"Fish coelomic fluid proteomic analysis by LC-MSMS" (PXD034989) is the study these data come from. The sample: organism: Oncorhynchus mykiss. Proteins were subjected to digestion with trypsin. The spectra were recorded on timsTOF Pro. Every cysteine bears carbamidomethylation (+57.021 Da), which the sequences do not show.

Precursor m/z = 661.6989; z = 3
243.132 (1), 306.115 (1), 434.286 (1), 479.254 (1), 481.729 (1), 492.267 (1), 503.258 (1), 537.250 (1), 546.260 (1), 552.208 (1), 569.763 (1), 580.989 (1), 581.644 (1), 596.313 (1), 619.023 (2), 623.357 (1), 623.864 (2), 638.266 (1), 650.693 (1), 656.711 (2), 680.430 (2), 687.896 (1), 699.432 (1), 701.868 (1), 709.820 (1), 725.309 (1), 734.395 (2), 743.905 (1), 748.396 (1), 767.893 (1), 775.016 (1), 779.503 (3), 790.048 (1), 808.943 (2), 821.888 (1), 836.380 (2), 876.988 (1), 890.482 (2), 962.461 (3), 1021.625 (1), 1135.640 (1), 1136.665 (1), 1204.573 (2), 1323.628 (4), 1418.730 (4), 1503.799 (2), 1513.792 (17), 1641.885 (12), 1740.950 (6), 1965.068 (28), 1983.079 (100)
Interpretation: ELVKPLVLEDHTELYGK, about even, 50%; else ELVKPLVLEDHTEIYGK, about even, 50%
What each peak is (best match): {"962.461": "y8", "481.729": "y8^2+", "546.260": "y9^2+", "1204.573": "y10", "1513.792": "y13", "1641.885": "y14", "1740.950": "y15", "580.989": "y15^3+", "243.132": "b2", "680.430": "b6", "779.503": "b7", "1021.625": "b9", "1136.665": "b10", "687.896": "b12^2+", "1503.799": "b13", "808.943": "b14^2+", "890.482": "b15^2+", "537.250": "y9-18^2+", "748.396": "y13-18^2+", "743.905": "b13-17^2+", "1983.079": "parent"}